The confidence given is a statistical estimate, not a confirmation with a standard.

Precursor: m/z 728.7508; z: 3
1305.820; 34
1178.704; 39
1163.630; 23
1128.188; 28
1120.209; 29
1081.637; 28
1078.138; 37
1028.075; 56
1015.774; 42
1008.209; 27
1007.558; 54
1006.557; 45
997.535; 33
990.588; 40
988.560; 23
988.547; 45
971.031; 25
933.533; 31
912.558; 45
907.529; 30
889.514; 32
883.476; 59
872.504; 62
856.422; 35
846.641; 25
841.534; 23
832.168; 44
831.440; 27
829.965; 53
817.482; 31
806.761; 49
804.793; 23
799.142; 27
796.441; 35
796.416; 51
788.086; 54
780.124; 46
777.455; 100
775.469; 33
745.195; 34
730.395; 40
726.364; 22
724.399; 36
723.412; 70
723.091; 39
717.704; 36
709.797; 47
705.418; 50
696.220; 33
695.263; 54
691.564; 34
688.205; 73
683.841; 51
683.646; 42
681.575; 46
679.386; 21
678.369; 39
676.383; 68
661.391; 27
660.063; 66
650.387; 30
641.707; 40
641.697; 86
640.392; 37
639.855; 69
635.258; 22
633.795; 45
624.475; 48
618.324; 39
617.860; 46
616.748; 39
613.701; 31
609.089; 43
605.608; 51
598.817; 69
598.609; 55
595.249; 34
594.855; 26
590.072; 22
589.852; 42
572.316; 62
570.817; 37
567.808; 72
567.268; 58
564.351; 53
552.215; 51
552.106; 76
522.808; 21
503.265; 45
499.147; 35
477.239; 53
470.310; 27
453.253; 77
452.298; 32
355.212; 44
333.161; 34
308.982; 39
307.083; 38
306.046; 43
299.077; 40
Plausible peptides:
1) PLPGAELVQTPLQLYRYLL 85%
Molecular formula: C104H166N24O27
Mass error: -2.2 ppm
Intensity explained: 11%
Protein: LYR motif-containing protein 9 (Lyrm9, Q3UN90)
Position in protein: 3-21
Protein's organism: Mus musculus
Residues whose order the peaks leave open: P1-L7, Q9-T10, L12-Y15, R16-L19
Peak labels: 564.35 [y4] | 589.85 [y9 2+] | 650.39 [a7] | 678.37 [b7] | 777.46 [b8] | 988.55 [b10-H2O] | 1006.56 [b10] | 1007.56 [b10 isotope] | 1081.64 [y8] | 1178.70 [y9]

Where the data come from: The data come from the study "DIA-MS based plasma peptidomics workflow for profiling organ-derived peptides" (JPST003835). Species of origin: Mus musculus. Experimental condition: material: liver; extract: endogenous peptide extract. Take into account that no protease digestion was applied to these peptides. Recorded on timsTOF HT.